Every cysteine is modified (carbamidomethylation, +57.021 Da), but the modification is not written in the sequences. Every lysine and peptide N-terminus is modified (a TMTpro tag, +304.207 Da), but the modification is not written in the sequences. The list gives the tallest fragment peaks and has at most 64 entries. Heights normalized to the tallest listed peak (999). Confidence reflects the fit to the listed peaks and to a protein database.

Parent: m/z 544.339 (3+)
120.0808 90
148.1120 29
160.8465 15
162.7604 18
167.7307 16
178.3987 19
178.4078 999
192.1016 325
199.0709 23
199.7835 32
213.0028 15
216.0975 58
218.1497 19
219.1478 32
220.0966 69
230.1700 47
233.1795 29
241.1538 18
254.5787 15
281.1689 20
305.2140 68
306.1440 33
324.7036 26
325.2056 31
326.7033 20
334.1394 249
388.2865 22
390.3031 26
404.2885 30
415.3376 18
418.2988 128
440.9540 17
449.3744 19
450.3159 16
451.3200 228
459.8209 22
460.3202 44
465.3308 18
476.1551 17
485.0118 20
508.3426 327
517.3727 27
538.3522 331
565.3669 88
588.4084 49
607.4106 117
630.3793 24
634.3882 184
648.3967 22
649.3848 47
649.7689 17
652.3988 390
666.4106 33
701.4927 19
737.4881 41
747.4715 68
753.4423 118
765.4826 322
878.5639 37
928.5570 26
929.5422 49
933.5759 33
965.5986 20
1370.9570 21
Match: IFSILSQSK
Posterior probability: 0.99
Mods: only the fixed ones
Theoretical neutral mass: 1629.9951 Da
Bond coverage: 8 of 8
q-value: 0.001
Taxon: Homo sapiens
Precursor neutral mass: 1629.995 Da
Peak assignments: y1 = 451.3200, y2 = 538.3522, y3 = 666.4106, y4 = 753.4423, b1 = 418.2988, b2 = 565.3669, b3 = 652.3988, b4 = 765.4826, b5 = 878.5639, b6 = 965.5986, y3-H2O = 648.3967, y3-NH3 = 649.3848, y3-H2O^2+ = 324.7036, b3-H2O = 634.3882, b4-H2O = 747.4715, a1 = 390.3031, a4 = 737.4881, int(SQ) = 216.0975, Imm-F = 120.0808, whole tag = 305.2140

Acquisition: The sample comes from Homo sapiens. Digestion protease: trypsin. Acquisition: HCD on Orbitrap Fusion Lumos.